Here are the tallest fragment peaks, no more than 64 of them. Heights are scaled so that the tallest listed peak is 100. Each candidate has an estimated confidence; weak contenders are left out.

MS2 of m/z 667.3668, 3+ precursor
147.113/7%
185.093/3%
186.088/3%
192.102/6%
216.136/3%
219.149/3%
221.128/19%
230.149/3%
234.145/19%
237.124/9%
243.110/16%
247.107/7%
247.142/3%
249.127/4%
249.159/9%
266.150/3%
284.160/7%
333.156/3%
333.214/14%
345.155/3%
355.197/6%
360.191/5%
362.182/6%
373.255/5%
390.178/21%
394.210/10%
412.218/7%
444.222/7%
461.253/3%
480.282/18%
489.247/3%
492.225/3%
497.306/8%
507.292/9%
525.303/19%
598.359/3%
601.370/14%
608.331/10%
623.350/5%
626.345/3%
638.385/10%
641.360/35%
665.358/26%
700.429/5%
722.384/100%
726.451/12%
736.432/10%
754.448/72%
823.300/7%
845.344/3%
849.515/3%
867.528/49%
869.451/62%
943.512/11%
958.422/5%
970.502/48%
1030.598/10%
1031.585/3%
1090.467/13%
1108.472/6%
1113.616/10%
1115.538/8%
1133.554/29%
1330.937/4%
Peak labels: y1 (147.113) | internal PS (185.093) | internal GQ (186.088) | y2-H2O (216.136) | internal FV-CO (219.149) | b2 (230.149) | y2 (234.145) | internal GGQ (243.110) | internal FV (247.142) | b6-NH3²⁺ (284.160) | internal GQF (333.156) | y3 (333.214) | internal PSVA (355.197) | internal FGGQ (390.178) | internal PSVAG (412.218) | y4 (480.282) | b10-NH3²⁺ (507.292) | internal PSVAGI (525.303) | b7-H2O (623.350) | b7 (641.360) | y6 (665.358) | y7 (722.384) | a8 (726.451) | b8-H2O (736.432) | b8 (754.448) | b9-H2O (849.515) | b9 (867.528) | y8 (869.451) | y9 (970.502) | b10 (1030.598) | y10-H2O (1115.538) | y10 (1133.554)
Peptide: KTPSVAGIIYTFGGQFVSK - high
Molecular formula: C94H146N22O26
Error: +0.4 ppm
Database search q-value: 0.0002
From protein: ATP citrate synthase (BJF96_g365, A0A2J8D2Y1)
Position in protein: 64-82
Residues the ladder does not order: K1-T2, P3-G7, G14-Q15

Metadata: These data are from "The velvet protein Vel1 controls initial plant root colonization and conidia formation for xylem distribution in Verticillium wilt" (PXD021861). This sample is of Verticillium dahliae JR2 origin. Conditions of this sample: strain: JR2; material: mycelium; medium: potato dextrose medium; time: 72 h growth; extract: GFP-Trap affinity pull-down. The proteins underwent trypsin digestion. Measured on Q Exactive HF. The software merged each recognised isotope cluster into one peak at charge 1.